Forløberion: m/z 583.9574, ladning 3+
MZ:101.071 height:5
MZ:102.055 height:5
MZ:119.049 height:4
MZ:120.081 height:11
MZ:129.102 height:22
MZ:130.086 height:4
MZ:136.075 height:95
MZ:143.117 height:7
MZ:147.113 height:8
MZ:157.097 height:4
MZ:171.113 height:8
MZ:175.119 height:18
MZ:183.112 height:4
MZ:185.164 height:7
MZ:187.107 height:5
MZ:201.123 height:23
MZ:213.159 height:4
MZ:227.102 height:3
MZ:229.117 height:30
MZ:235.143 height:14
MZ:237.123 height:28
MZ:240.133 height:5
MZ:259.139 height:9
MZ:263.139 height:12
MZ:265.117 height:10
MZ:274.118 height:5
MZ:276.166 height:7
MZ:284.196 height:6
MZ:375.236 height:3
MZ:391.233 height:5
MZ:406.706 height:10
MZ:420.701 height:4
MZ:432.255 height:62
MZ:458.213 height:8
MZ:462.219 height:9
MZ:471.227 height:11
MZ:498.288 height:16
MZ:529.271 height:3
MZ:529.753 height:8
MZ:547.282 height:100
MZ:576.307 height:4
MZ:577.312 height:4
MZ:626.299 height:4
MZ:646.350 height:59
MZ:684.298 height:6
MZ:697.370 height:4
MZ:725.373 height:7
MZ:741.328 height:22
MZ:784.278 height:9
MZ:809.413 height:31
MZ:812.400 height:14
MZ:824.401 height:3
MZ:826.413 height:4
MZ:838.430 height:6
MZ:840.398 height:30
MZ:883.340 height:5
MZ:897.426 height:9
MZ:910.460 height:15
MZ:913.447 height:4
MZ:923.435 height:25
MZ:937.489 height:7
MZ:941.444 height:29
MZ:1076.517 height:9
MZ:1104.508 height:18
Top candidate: DWRPEGVTYVDGVTR, high
Explained intensity: 77%
Cleavages seen: 10 of 14
Protein match: TBCC domain-containing protein 1 (AXG93_3661s1320, A0A176VKM6)
Residues: 340-354
Protein's organism: Marchantia polymorpha
Precursor neutral mass: 1748.850 Da
Order not shown by the fragments: D1-R3, P4-G6
Assigned peaks: E immonium = 102.055 | internal-GV-CO = 129.102 | Y immonium = 136.075 | internal-GV = 157.097 | y1 = 175.119 | internal-VT-H2O = 183.112 | internal-VT = 201.123 | internal-PE = 227.102 | internal-YV-CO = 235.143 | internal-TY-CO = 237.123 | y2-NH3 = 259.139 | internal-YV = 263.139 | internal-TY = 265.117 | a2 = 274.118 | y2 = 276.166 | y3 = 375.236 | b7 2+ = 420.701 | y4 = 432.255 | b3 = 458.213 | b8-H2O 2+ = 462.219 | b8 2+ = 471.227 | y5-H2O = 529.271 | y5 = 547.282 | y6 = 646.350 | b6 = 741.328 | y7 = 809.413 | a7 = 812.400 | b7 = 840.398 | y8 = 910.460 | a8 = 913.447 | b8-H2O = 923.435 | b8 = 941.444 | a9 = 1076.517 | b9 = 1104.508

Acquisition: The sample comes from Marchantia polymorpha. Sample conditions: run type: fraction series; material: thallus with rhizoids; pooled conditions: Tak-1, Tak-2, Mpfer-1, Mpmri-1; extract: strong cation exchange fractionation; fraction: SCX fraction 7. The enzyme used for digestion was trypsin. Tandem mass spectra were obtained on Q Exactive Plus by means of HCD fragmentation.